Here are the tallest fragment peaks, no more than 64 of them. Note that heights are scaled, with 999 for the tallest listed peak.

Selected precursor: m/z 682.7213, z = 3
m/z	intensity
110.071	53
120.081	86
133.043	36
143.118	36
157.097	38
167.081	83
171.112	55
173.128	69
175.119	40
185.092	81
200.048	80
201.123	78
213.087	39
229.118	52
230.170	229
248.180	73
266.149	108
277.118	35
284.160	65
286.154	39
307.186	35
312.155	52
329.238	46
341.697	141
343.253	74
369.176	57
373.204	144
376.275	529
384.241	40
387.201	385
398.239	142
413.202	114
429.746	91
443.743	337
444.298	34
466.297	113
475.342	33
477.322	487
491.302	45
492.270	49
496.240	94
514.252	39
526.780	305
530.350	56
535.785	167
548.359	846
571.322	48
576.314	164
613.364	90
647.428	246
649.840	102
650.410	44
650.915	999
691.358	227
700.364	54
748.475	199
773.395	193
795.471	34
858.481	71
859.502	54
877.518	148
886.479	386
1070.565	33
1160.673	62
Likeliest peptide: [TMT6plex]-VHFC[Carbamidomethyl]LPSVETVATK[TMT6plex]
Certainty: almost certain
Mods: a TMT 6/10/11-plex tag on the N-terminus, carbamidomethylation on C4 and a TMT 6/10/11-plex tag on K14
Theoretical neutral mass: 2045.1385 Da
Intensity explained: 74%
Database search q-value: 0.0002
Protein: Histone deacetylase (DQK91_07335, A0A6P1ZJ03)
Organism: Oceanidesulfovibrio marinus
Neutral mass: 2045.142 Da
Explained peaks:
548.359: y3
376.275: y1
477.322: y2
886.479: b5
387.201: b4²⁺
443.743: b5²⁺
526.780: b7-H2O²⁺
647.428: y4
230.170: tag ion
691.358: b10-H2O²⁺
748.475: y5
773.395: b4
535.785: b7²⁺
576.314: b8-H2O²⁺
877.518: y6
413.202: PSVE internal
466.297: b2
266.149: PSV-H2O internal
649.840: b9²⁺
613.364: b3
120.081: immonium F
167.081: PS-H2O internal
185.092: PS internal
201.123: TV internal
858.481: a5
173.128: TV-CO internal
284.160: PSV internal
1160.673: y9
530.350: y3-H2O
171.112: VA internal
859.502: y6-H2O
700.364: b10²⁺
110.071: immonium H
229.118: VE internal
492.270: b6²⁺
329.238: b1
514.252: PSVET internal
157.097: PS-CO internal
143.118: VA-CO internal
133.043: immonium C(cam)
307.186: b3²⁺
1070.565: b7

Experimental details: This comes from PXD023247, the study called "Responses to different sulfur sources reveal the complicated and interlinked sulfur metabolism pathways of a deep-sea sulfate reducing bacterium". The biological source of the sample is Oceanidesulfovibrio marinus. Experimental condition: run type: fraction series; strain: CS1; material: cells. The digestion used trypsin. Measured on Q Exactive Plus (HCD).